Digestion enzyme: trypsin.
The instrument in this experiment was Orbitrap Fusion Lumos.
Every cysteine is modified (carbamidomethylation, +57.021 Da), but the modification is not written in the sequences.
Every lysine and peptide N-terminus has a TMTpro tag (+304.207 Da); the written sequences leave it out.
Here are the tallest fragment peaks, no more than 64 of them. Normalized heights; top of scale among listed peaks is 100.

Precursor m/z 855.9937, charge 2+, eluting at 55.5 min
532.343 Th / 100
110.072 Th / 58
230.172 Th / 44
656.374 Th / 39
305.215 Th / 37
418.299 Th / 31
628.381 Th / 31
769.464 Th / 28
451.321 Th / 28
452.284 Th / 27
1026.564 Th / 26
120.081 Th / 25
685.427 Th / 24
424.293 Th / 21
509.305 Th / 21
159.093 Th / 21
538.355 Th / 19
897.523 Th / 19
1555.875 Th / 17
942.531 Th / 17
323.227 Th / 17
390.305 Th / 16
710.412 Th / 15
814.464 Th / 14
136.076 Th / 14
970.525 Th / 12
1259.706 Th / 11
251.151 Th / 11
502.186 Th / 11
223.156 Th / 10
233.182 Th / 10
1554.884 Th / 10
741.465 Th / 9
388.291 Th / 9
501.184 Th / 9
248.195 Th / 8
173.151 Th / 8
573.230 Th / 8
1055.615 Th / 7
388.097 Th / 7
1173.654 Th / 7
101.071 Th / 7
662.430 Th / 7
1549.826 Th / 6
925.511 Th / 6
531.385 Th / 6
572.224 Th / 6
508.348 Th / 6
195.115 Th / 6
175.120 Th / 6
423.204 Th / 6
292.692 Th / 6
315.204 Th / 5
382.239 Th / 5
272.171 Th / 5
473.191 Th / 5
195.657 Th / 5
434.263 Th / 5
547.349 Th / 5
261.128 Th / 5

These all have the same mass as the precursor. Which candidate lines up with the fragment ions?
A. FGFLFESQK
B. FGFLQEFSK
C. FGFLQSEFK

Option B.

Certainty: 99%
Ions assigned: y1 +K 451.32, y2 +S 538.36, y3 +F 685.43, y4 +E 814.46, y5 +Q 942.53, y6 +L 1055.62, y8 +GF 1259.71, b1 +F 452.28, b2 +G 509.31, b3 +F 656.37, b4 +L 769.46, b5 +Q 897.52, b6 +E 1026.56, b7 +F 1173.65, y5-NH3 925.51, a1 424.29, a3 628.38, a4 741.47, imm Q 101.07, imm F 120.08, intact tag 305.22